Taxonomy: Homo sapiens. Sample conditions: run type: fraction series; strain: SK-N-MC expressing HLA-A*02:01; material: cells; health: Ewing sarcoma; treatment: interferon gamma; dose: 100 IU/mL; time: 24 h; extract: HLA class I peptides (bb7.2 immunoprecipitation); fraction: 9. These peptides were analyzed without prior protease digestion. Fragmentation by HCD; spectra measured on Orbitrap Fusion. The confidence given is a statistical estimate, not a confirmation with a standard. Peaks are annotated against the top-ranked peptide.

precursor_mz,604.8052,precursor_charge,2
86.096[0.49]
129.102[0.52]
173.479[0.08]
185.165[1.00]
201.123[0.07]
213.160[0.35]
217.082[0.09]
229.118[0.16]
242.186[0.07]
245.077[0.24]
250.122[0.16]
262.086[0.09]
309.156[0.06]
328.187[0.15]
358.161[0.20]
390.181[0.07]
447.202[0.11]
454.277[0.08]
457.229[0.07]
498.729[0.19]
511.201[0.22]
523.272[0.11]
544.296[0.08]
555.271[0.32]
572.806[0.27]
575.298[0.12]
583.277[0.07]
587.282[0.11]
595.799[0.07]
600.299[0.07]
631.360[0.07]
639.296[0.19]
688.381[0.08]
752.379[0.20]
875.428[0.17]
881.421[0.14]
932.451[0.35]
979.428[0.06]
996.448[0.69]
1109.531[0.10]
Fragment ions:
y2+	250.122
y4+	511.201
y5+	639.296
y6+	752.379
y7+	881.421
y8+	996.448
y8++	498.729
y9+	1109.531
y9++	555.271
b2+	213.160
b3+	328.187
b4+	457.229
b9++	544.296
y4-CH4SO+	447.202
y5-CH4SO+	575.298
y6-CH4SO+	688.381
y8-CH4SO+	932.451
y8-NH3+	979.428
y9-CH4SO++	523.272
a2+	185.165
p-CH4SO++	572.806
p-H2O++	595.799
int. LD-CO	201.123
int. DE-CO	217.082
int. LD	229.118
int. LK	242.186
int. DE	245.077
int. NM(+15.99)	262.086
int. LDE	358.161
int. KNM(+15.99)	390.181
imm(L/I)	86.096
Interpretation: VLDELKNM(+15.99)KC
Confidence: 99%
PTMs: oxidation on M8
Elemental formula: C50H89N13O17S2
Theoretical neutral mass: 1207.5941 Da
Precursor error: +1.5 ppm
Matched intensity: 84%
Bond coverage: 8 of 9
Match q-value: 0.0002
Precursor neutral mass: 1207.596 Da
Order not fixed by the main ion series: N7-M8